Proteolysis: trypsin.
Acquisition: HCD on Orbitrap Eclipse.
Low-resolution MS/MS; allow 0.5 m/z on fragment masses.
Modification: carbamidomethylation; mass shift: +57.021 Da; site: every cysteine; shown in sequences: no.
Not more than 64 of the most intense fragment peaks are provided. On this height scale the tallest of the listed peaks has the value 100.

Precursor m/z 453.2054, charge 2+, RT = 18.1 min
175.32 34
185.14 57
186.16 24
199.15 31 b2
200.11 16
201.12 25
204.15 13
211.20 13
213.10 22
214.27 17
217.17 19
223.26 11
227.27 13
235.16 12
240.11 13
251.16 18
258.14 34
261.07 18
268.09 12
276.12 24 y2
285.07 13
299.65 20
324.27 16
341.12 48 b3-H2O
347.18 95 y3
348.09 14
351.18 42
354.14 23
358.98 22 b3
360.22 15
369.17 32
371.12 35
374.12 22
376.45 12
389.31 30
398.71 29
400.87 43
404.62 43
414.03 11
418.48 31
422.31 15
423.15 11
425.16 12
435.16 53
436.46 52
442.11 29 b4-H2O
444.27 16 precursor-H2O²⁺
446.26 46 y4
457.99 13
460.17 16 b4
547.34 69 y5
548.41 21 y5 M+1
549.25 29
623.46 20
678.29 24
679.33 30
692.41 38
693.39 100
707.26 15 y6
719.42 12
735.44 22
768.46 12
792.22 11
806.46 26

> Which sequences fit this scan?
(pyro)-QSCTVAEK, confident

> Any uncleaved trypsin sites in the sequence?
The peptide contains none.

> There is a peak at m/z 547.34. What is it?
The signal at m/z 547.34 is annotated y5: the last 5 residues (TVAEK), charge 1+.

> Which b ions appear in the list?
b2, b3 and b4.

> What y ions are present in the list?
y2, y3, y4, y5 and y6.